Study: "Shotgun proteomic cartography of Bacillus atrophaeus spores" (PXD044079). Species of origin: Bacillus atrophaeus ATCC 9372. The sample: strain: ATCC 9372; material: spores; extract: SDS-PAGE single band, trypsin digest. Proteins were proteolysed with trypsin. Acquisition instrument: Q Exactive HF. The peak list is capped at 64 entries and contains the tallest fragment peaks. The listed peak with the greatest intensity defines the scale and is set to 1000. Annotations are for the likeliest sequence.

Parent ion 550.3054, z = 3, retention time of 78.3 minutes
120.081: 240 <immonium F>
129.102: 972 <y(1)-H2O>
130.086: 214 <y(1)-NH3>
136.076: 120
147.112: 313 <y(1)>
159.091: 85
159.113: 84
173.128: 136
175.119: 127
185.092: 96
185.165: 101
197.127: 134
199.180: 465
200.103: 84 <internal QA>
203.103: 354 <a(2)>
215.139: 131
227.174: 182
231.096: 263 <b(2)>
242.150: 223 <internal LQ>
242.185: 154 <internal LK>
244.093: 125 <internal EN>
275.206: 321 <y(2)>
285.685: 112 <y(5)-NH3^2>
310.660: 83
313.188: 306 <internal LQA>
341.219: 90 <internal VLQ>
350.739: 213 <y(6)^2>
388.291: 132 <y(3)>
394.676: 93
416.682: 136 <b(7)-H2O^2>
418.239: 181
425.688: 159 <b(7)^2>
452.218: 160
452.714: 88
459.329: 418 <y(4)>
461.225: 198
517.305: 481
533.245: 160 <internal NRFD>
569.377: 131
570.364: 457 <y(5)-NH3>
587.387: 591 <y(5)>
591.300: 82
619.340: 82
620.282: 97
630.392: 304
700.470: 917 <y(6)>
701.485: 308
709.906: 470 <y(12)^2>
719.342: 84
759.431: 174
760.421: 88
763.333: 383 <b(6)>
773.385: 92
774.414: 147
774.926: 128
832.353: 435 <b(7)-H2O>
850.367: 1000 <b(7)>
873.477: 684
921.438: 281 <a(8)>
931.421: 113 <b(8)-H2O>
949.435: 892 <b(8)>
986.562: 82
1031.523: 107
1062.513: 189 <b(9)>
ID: TENRFDSVLQALKK - very strong, 99%
Formula: C72H121N21O23
Calculated monoisotopic mass: 1647.8944 Da
Mass error: -0.0 ppm
Intensity explained: 66%
Backbone bonds with an ion: 9 of 13
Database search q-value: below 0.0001
Protein match: beta-N-acetylhexosaminidase (BATR1942_19470, A0ABM5M3L6)
Protein positions: 357-370
Taxon: Bacillus atrophaeus
Precursor neutral mass: 1647.894 Da
Order not shown by the fragments: T1-E2, N3-D6